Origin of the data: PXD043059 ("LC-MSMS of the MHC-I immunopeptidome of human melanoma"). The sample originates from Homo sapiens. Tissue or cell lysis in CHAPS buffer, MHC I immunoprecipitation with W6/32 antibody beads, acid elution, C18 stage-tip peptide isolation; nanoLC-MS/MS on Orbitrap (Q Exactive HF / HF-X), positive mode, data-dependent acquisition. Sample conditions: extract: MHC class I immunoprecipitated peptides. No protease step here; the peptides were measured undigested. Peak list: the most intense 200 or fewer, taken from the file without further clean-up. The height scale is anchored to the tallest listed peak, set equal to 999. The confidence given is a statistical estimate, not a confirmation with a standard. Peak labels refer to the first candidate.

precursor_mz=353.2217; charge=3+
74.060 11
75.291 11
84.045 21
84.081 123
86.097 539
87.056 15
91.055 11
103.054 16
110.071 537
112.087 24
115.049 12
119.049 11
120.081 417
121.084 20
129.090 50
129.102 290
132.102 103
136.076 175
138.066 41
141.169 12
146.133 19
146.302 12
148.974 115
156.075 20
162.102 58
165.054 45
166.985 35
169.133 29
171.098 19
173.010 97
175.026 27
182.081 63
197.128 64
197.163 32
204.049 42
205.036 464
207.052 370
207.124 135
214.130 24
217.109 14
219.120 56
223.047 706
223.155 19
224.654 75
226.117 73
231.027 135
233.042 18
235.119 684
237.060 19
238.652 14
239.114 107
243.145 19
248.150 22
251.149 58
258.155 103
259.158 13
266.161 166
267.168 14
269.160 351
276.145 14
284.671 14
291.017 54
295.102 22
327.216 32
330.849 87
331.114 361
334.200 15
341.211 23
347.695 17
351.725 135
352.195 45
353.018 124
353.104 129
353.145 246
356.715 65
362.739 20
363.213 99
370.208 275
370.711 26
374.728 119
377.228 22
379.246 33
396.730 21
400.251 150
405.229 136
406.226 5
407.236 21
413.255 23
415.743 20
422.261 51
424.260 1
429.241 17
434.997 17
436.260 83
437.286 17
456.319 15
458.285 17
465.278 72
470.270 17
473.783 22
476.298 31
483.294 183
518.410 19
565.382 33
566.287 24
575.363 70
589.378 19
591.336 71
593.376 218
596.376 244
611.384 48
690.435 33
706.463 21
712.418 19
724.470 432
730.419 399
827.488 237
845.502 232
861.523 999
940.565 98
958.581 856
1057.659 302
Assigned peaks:
| m/z | ion |
|---|---|
| 74.06 | immonium T |
| 84.08 | immonium K-NH3 |
| 86.10 | immonium L/I |
| 110.07 | immonium H |
| 132.10 | y1 |
| 169.13 | a2 |
| 197.13 | b2 |
| 251.15 | y2-H2O |
| 269.16 | y2 |
| 352.20 | y3-H2O |
| 362.74 | y6++ |
| 363.21 | internal-PHK |
| 370.21 | y3 |
| 379.25 | internal-HKI |
| 422.26 | y7-H2O++ |
| 456.32 | internal-KIIT |
| 465.28 | y4-H2O |
| 476.30 | internal-PHKI |
| 483.29 | y4 |
| 575.36 | b5 |
| 589.38 | internal-PHKII |
| 596.38 | y5 |
| 706.46 | y6-H2O |
| 724.47 | y6 |
| 861.52 | y7 |
| 940.57 | y8-H2O |
| 958.58 | y8 |
Call: VPHKIITHL [0.99]
Modifications: none
Molecular formula: C50H84N14O11
Error: -1.1 ppm
Matched intensity: 38%
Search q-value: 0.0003
Source protein: Metaxin-1 (MTX1, Q13505)
Residues: 215-223
Species: Homo sapiens
Observed mass: 1056.643 Da